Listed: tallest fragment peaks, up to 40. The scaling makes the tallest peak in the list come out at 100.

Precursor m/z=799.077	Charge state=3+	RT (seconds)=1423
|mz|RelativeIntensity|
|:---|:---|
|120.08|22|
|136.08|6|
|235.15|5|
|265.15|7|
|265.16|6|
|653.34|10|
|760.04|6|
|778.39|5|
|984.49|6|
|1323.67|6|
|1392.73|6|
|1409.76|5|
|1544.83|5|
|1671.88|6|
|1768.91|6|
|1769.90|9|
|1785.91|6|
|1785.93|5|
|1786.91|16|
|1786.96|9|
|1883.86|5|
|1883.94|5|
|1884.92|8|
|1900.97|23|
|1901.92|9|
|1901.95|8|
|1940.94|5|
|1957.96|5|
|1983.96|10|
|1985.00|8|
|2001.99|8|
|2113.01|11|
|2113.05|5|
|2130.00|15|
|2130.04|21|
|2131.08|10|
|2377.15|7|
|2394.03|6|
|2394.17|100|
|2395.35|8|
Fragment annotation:
265.15  y2 +FV
653.34  b6
1409.76  b13
1671.88  b15 +YV
1786.91  b16 +D
1901.95  b17 +D
1392.73  b13-NH3
778.39  b14-NH3 2+
1768.91  b16-H2O
1769.90  b16-NH3
1883.94  b17-H2O
1884.92  b17-NH3
1985.00  b18-H2O
2113.05  b19-H2O
136.08  immonium Y
Interpretation: RPGRGEPRFISVGYVDDTQFV
ID confidence: very likely
Chemical formula: C107H163N31O32
Calculated mass: 2394.2080 Da
Share of listed intensity explained: 26%
Backbone bonds with an ion: 6 of 20
Observed mass: 2394.209 Da
Order not fixed by the main ion series: R1-E6, P7-G13, Y14-V15, T18-Q19, F20-V21

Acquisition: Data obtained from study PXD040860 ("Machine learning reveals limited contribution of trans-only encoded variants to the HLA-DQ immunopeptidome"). Organism(s): Homo sapiens. Sample conditions: run type: fraction series; strain: IHW09084; material: HLA-homozygous B lymphoblastoid cells; medium: RPMI with 15% fetal bovine serum and sodium pyruvate; extract: HLA-DQ-bound peptides (SPVL3 antibody affinity eluate); fraction: RP-HPLC fraction 23. These are peptides measured without any protease digest. Instrument used: TripleTOF 5600.